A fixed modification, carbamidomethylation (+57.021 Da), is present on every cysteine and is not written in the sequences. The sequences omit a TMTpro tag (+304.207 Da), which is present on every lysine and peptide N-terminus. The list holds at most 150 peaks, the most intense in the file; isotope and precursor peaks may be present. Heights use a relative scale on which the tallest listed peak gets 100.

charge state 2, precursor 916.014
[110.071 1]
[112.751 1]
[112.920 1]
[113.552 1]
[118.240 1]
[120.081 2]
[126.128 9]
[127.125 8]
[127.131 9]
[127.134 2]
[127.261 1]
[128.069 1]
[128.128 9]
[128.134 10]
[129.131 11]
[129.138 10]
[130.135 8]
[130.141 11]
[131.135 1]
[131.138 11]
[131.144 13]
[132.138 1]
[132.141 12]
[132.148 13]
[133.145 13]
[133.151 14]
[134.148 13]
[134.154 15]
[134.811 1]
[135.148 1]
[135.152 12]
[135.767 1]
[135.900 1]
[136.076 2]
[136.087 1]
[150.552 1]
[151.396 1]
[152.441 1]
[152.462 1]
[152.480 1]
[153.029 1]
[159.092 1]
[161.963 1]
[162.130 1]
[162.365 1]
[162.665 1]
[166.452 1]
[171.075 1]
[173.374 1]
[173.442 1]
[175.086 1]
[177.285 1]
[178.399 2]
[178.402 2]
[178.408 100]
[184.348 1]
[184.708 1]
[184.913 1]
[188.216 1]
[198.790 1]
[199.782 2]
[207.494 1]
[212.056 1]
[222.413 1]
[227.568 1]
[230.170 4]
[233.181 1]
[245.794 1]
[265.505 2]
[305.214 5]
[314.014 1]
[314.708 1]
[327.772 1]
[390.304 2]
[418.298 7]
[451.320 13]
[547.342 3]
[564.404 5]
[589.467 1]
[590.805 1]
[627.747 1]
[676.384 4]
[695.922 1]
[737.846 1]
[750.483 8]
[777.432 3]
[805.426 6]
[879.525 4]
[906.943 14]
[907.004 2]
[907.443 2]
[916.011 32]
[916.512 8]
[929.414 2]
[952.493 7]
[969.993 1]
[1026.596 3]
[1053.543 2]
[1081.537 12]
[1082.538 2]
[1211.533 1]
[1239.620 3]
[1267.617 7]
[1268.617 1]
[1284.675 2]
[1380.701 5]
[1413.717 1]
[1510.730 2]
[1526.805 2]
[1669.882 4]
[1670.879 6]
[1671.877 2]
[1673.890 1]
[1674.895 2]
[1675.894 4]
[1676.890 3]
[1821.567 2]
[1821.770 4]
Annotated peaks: 451.320: y1, 564.404: y2, 750.483: y3, 879.525: y4, 1026.596: y5, 1284.675: y7, 1413.717: y8, 418.298: b1, 547.342: b2, 676.384: b3, 805.426: b4, 952.493: b5, 1081.537: b6, 1267.617: b7, 1380.701: b8, 390.304: a1, 777.432: a4, 1053.543: a6, 1239.620: a7, 907.004: precursor-H2O++, 916.011: precursor++, 120.081: F immonium, 159.092: W immonium, 305.214: whole tag, 126.128: reporter ion, 127.125: reporter ion, 127.131: reporter ion, 127.134: reporter ion, 128.128: reporter ion, 128.134: reporter ion, 129.131: reporter ion, 129.138: reporter ion, 130.135: reporter ion, 130.141: reporter ion, 131.135: reporter ion, 131.138: reporter ion, 131.144: reporter ion, 132.138: reporter ion, 132.141: reporter ion, 132.148: reporter ion, 133.145: reporter ion, 133.151: reporter ion, 134.148: reporter ion, 134.154: reporter ion, 135.148: reporter ion, 135.152: reporter ion, 916.512: precursor++ isotope, 1082.538: b6 isotope, 1268.617: b7 isotope
Leading candidate: LEEEFEWLK
Probability correct: 0.99
Modified residues: only the fixed ones | Molecular formula: C74[13C]14H133N13[15N]4O24 | Theoretical neutral mass: 1830.0060 Da | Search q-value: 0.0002 | Source protein: Inositol hexakisphosphate kinase 2 (IP6K2, Q9UHH9) | Organism: Homo sapiens | Measured neutral mass: 1830.013 Da

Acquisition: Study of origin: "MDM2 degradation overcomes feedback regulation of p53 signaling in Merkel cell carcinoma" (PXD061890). The sample originates from Homo sapiens. Protein cleavage by trypsin. These are HCD spectra acquired on Orbitrap Fusion Lumos.